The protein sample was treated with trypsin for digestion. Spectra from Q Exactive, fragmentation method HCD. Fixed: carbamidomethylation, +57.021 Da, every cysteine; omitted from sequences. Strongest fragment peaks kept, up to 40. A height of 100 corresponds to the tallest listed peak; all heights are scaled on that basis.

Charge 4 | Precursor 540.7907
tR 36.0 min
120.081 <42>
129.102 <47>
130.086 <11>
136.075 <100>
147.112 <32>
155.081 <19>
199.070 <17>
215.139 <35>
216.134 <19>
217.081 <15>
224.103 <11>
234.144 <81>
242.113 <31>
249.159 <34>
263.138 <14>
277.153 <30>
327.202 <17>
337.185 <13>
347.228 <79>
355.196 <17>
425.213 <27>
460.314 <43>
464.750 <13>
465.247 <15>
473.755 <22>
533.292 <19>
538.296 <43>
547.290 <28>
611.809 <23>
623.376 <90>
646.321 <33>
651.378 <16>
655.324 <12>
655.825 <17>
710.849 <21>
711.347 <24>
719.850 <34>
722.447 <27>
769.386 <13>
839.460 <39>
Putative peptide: PGSIKPHTQFESEVYILSK
Estimated probability: 0.99
Modifications: none
Molecular formula: C99H154N24O30
Theoretical neutral mass: 2159.1263 Da
Backbone bonds with an ion: 13 of 18
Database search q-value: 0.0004
Residues the ladder does not order: P1-G2, K5-Q9
Matched peaks: 120.081 -> immonium F, 129.102 -> y1-H2O, 130.086 -> y1-NH3, 136.075 -> immonium Y, 147.112 -> y1, 155.081 -> b2, 199.070 -> internal ES-H2O, 216.134 -> y2-H2O, 217.081 -> internal ES, 224.103 -> b3-H2O, 234.144 -> y2, 242.113 -> b3, 249.159 -> internal YI-CO, 263.138 -> internal VY, 277.153 -> internal YI, 327.202 -> a4, 337.185 -> b4-H2O, 347.228 -> y3, 355.196 -> b4, 460.314 -> y4, 464.750 -> b9-H2O^2, 465.247 -> b9-NH3^2, 473.755 -> b9^2, 538.296 -> b10-H2O^2, 547.290 -> b10^2, 611.809 -> b11^2, 623.376 -> y5, 646.321 -> b12-H2O^2, 655.324 -> b12^2, 655.825 -> b12^2+i, 710.849 -> b13-H2O^2, 711.347 -> b13-NH3^2, 719.850 -> b13^2, 722.447 -> y6, 769.386 -> b14^2